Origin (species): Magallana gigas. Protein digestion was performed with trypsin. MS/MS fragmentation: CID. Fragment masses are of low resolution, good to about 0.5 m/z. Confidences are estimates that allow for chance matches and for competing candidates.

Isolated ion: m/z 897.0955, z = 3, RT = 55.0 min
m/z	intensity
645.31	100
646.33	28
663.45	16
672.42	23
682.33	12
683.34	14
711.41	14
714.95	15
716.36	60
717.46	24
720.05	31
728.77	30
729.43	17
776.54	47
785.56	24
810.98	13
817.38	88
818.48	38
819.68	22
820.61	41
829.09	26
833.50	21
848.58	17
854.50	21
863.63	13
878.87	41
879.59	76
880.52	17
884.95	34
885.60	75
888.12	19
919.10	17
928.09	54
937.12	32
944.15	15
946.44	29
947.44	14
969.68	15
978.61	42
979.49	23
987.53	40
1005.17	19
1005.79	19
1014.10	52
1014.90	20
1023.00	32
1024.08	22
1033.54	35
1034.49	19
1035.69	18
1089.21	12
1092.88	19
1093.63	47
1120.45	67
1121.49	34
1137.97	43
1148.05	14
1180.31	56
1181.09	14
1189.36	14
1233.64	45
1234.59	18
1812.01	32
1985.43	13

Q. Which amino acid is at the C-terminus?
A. Lysine (K)

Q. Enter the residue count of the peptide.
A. The peptide has 26 residues.

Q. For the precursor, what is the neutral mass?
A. 2688.265 Da, i.e. (m/z − 1.00728) × 3.

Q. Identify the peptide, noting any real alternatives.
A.
1. AGTTC[+71.0371]NNAETTHAILSSETAPNSTVK | 85%

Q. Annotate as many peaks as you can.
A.
645.31,y6
716.36,y7
817.38,y8
946.44,y9
1033.54,y10
1120.45,y11
1233.64,y12
878.87,y17++
1092.88,y21++
1180.31,y22++
854.50,y24+++
672.42,b13++
728.77,b14++
785.56,b15++
829.09,b16++
937.12,b18++
987.53,b19++
1023.00,b20++
663.45,b13-H2O++
776.54,b15-H2O++
928.09,b18-H2O++
1014.10,b20-H2O++
978.61,b19-H2O++ or y19++
646.33,y6 isotope
717.46,y7 isotope
818.48,y8 isotope
947.44,y9 isotope
1121.49,y11 isotope
1234.59,y12 isotope

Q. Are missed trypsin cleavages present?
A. No.